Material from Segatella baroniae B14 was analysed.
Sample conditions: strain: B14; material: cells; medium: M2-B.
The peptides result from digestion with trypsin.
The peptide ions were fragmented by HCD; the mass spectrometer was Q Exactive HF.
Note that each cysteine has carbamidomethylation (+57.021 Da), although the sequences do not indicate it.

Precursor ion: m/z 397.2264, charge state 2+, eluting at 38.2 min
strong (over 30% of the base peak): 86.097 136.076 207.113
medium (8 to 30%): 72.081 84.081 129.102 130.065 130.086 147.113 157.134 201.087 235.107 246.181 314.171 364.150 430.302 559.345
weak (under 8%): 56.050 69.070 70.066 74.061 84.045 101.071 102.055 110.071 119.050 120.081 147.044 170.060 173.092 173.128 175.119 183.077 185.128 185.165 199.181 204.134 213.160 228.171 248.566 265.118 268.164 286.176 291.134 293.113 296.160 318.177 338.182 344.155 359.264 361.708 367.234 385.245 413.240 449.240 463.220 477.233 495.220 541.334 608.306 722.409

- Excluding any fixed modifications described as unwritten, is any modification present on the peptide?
  No, there is none to report.

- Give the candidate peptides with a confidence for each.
  1. AYEAIVK (almost certain)

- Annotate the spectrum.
  V immonium = 72.081, E-H2O immonium = 84.045, K-NH3 immonium = 84.081, L/I immonium = 86.097, E immonium = 102.055, y1-H2O = 129.102, y1-NH3 = 130.086, Y immonium = 136.076, y1 = 147.113, internal AI-CO = 157.134, internal EA-CO = 173.092, internal EA-H2O = 183.077, internal AI = 185.128, internal IV-CO = 185.165, internal EA = 201.087, a2 = 207.113, internal IV = 213.160, y2-H2O = 228.171, b2 = 235.107, y2 = 246.181, internal YE-CO = 265.118, internal YE = 293.113, internal EAI-H2O = 296.160, internal EAI = 314.171, y3 = 359.264, y6++ = 361.708, b3 = 364.150, internal EAIV = 413.240, y4 = 430.302, internal YEAI = 477.233, y5-H2O = 541.334, y5 = 559.345, y6 = 722.409

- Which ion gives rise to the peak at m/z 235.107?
  mz=235.107; ion=b2; description=the first 2 residues (AY), charge 1+

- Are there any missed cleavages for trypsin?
  No missed cleavages.